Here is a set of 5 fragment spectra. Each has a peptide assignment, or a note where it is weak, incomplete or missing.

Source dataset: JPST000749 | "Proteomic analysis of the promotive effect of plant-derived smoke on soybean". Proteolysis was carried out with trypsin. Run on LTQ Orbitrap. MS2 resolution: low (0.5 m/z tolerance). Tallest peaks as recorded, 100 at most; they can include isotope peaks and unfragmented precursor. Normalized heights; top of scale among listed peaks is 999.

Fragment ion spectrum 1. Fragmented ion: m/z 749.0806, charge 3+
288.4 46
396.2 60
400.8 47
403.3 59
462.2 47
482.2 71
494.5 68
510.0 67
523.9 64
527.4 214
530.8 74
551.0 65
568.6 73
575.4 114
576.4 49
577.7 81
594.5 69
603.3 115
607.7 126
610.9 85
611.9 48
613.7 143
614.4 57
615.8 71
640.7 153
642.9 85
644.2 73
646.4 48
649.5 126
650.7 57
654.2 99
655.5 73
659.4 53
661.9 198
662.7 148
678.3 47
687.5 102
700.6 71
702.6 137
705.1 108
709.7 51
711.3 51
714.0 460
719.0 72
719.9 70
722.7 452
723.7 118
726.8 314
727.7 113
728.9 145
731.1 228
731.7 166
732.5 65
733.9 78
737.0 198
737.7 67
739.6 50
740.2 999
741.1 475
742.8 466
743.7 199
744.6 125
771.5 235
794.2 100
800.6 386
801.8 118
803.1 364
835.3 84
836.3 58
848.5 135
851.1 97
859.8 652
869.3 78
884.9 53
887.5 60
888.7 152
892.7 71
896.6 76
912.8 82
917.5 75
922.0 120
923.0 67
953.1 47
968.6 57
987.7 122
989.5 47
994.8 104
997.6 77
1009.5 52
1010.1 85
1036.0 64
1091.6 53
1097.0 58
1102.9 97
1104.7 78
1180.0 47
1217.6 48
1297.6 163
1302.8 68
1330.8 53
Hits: {"LNLSVLPTTTIGSFPQTADLR at M+1": "secure"}
Theoretical neutral mass: 2243.2161 Da | Cleavages seen: 9 of 20 | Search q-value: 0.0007
Interpreted peaks: 403.3 [y3], 527.4 [b5], 575.4 [y5], 576.4 [y5 13C], 577.7 [b11++], 640.7 [b13-H2O++ or b6], 649.5 [b13++], 714.0 [b14-H2O++], 722.7 [b14++], 737.7 [b7], 742.8 [prec-H2O+++], 771.5 [b15++], 800.6 [y7], 803.1 [y15++], 859.8 [y16++], 912.8 [b18-H2O++], 922.0 [b18++], 1091.6 [y10]

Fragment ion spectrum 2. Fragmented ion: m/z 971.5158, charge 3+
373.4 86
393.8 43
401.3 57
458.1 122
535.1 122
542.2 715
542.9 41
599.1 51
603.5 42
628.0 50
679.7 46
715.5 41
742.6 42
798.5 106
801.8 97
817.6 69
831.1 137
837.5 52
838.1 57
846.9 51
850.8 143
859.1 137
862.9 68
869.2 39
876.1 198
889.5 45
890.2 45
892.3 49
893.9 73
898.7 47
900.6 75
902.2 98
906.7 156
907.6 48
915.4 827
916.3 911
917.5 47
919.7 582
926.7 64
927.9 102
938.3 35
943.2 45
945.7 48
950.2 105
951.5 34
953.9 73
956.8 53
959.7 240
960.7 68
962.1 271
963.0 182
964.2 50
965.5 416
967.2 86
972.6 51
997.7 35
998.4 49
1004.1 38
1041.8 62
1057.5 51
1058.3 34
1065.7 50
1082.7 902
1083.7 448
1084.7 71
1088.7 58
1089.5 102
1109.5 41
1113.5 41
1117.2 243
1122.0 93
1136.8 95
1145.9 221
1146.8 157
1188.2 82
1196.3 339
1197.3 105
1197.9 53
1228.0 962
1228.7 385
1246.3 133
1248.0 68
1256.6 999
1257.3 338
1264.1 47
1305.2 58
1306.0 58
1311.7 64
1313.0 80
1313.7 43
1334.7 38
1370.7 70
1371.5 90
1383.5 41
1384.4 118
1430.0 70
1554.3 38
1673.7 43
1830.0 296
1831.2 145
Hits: {"GVMLGPDQPVILHMLDIPPAAESLN(deam)GVK": "probable"}
Theoretical neutral mass: 2911.5187 Da | Cleavages seen: 12 of 27 | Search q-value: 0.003
Interpreted peaks: 458.1 [b5], 542.2 [y11++], 599.1 [y12++], 798.5 [b8], 801.8 [b15++], 846.9 [y16++], 859.1 [b16++], 876.1 [y25+++], 889.5 [y9], 906.7 [b17-H2O++], 915.4 [b17++], 919.7 [y26+++], 965.5 [prec-H2O+++], 1065.7 [y11-H2O], 1089.5 [b11-H2O], 1122.0 [y21++], 1228.0 [y23++], 1256.6 [y24++], 1306.0 [b25++], 1311.7 [y13], 1830.0 [b17], 1831.2 [b17 13C]

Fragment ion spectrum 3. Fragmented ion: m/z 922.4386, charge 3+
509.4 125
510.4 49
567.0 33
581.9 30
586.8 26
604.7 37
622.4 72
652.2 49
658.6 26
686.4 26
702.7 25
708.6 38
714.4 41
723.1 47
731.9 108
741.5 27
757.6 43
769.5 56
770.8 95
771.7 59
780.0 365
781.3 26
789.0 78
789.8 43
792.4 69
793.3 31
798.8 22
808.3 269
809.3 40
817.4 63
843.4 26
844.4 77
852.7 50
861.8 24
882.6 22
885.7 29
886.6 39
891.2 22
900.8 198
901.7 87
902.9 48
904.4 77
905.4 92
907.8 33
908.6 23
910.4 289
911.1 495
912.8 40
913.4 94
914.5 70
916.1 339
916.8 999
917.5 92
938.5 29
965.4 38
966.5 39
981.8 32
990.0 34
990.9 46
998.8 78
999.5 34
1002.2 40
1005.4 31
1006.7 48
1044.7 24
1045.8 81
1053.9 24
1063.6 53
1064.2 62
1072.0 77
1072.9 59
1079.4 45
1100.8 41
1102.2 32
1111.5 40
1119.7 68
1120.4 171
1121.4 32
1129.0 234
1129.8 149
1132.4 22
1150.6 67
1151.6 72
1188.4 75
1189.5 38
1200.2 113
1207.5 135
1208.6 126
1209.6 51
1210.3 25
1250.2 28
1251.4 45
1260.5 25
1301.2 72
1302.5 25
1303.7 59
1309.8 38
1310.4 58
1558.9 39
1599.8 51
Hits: {"HTGPGILSMANAGPGTN(deam)GSQFFIC(cam)TTK": "probable", "HTGPGILSMANAGPGTNGSQ(deam)FFIC(cam)TTK": "outside chance"}
These differ only in where the modification sits.
Theoretical neutral mass: 2764.2949 Da | Cleavages seen: 9 of 26
Interpreted peaks under the best match: 509.4 [y4], 510.4 [y4 13C], 622.4 [y5], 769.5 [y6], 780.0 [y14++], 808.3 [y15++], 900.8 [y17++], 965.4 [b10], 1045.8 [y20++], 1102.2 [y21++], 1129.0 [b23++], 1150.6 [b12], 1200.2 [b24-H2O++], 1207.5 [b13], 1208.6 [b13 13C], 1303.7 [y11]

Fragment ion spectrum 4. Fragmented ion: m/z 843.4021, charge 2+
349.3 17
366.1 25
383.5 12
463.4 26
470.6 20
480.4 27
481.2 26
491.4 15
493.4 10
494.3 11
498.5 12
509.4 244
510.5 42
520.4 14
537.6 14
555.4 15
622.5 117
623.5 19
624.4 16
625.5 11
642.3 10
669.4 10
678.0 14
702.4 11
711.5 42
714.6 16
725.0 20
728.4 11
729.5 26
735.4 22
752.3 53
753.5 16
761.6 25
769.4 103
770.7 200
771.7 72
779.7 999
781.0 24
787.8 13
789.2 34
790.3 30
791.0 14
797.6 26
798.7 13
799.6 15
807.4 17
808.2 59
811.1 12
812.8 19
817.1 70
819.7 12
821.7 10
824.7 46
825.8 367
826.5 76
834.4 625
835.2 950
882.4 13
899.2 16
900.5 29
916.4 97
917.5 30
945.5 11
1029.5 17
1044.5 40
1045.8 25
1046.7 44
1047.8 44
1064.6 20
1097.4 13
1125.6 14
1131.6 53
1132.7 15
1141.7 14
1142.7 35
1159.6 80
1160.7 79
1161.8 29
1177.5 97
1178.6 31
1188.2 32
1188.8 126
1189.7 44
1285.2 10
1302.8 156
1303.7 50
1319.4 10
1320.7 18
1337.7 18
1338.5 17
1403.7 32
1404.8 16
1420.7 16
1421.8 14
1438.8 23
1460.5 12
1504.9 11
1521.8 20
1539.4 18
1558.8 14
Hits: {"AGPGTNGSQFFIC(cam)TTK": "secure"}
Theoretical neutral mass: 1684.7879 Da | Cleavages seen: 11 of 15 | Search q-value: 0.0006
Interpreted peaks: 480.4 [b6-H2O], 509.4 [y4], 510.5 [y4 13C], 622.5 [y5], 623.5 [y5 13C], 769.4 [y6], 770.7 [b9 or y14-H2O++], 779.7 [y14++], 808.2 [y15++], 834.4 [prec-H2O++], 900.5 [b10-NH3], 916.4 [y7], 1046.7 [b11-H2O], 1064.6 [b11], 1131.6 [y9], 1132.7 [y9 13C], 1159.6 [b12-H2O], 1177.5 [b12], 1178.6 [b12 13C], 1188.8 [y10], 1189.7 [y10 13C], 1302.8 [y11], 1303.7 [y11 13C], 1403.7 [y12], 1404.8 [y12 13C], 1438.8 [b14], 1521.8 [b15-H2O]

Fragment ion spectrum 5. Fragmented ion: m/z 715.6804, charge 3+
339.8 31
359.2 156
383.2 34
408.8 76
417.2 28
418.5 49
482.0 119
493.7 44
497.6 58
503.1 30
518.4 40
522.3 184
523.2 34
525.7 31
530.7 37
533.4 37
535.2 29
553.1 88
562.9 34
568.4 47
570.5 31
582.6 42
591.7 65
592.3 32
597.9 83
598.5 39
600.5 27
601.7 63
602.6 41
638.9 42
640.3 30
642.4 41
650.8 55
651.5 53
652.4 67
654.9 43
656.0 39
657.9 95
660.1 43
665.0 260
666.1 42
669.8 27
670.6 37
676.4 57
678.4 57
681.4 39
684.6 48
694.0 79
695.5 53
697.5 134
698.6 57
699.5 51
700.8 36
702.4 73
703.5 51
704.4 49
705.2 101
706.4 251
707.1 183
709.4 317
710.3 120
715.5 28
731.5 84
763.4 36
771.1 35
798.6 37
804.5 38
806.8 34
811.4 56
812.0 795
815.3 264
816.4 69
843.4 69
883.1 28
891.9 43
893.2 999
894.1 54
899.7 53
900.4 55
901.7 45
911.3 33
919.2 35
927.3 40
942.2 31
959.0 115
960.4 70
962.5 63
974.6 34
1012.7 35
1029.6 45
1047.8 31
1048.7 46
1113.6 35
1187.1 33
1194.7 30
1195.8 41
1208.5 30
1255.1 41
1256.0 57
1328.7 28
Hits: {"DGWYPPGHGDVFPSLLNSGK at M+2": "outside chance", "DGWYPPGHGDVFPSLLN(deam)SGK at M+1": "outside chance"}
Deamidation and a 13C precursor both add about 1 Da.
Interpreted peaks under the best match: 359.2 [b3], 482.0 [y9++], 518.4 [y5], 522.3 [b4], 523.2 [b4 13C], 657.9 [y18+++], 665.0 [b12++], 709.4 [prec-H2O+++], 815.3 [y8], 816.4 [y8 13C], 893.2 [y17++], 962.5 [y9], 1328.7 [b12]